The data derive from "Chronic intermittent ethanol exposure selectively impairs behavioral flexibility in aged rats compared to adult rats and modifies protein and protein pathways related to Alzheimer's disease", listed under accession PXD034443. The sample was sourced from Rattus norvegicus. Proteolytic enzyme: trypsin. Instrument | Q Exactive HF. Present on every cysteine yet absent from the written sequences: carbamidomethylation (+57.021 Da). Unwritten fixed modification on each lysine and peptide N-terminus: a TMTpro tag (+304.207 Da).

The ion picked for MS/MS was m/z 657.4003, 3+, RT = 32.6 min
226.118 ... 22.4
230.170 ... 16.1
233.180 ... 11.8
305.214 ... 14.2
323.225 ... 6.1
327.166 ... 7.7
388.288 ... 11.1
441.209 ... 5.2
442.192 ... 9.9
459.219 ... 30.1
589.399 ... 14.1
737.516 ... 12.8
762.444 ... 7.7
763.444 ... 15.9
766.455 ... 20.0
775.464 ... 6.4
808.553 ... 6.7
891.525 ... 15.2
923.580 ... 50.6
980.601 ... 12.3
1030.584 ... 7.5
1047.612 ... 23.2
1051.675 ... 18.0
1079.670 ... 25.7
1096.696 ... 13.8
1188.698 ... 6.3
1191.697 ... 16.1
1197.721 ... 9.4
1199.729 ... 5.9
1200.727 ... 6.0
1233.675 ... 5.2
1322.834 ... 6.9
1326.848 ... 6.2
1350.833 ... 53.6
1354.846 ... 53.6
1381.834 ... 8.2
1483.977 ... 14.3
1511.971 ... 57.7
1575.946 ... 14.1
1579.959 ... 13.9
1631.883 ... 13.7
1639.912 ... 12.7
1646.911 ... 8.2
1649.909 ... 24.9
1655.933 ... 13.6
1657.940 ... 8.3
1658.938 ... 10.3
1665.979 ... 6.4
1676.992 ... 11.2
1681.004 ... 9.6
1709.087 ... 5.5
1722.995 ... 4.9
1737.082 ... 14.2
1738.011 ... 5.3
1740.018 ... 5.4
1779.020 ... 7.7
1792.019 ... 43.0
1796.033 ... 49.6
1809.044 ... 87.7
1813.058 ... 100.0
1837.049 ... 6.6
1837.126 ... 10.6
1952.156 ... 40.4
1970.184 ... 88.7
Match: KADGVKPQTN - very high
Mods: only the fixed ones
Formula: C68[13C]21H151N17[15N]6O25
Precursor error: +0.6 ppm
Share of listed intensity explained: 35%
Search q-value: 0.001
Measured neutral mass: 1969.179 Da
Identified fragments:
* 459.22 = y4
* 891.53 = y5
* 1047.61 = y7
* 1233.68 = y9
* 737.52 = b1
* 808.55 = b2
* 923.58 = b3
* 980.60 = b4
* 1079.67 = b5
* 1511.97 = b6
* 1737.08 = b8
* 441.21 = y4-H2O
* 442.19 = y4-NH3
* 1030.58 = y7-NH3
* 1051.68 = a5
* 1483.98 = a6
* 1709.09 = a8
* 1970.18 = precursor
* 327.17 = int. PQT
* 589.40 = int. GVK
* 305.21 = intact tag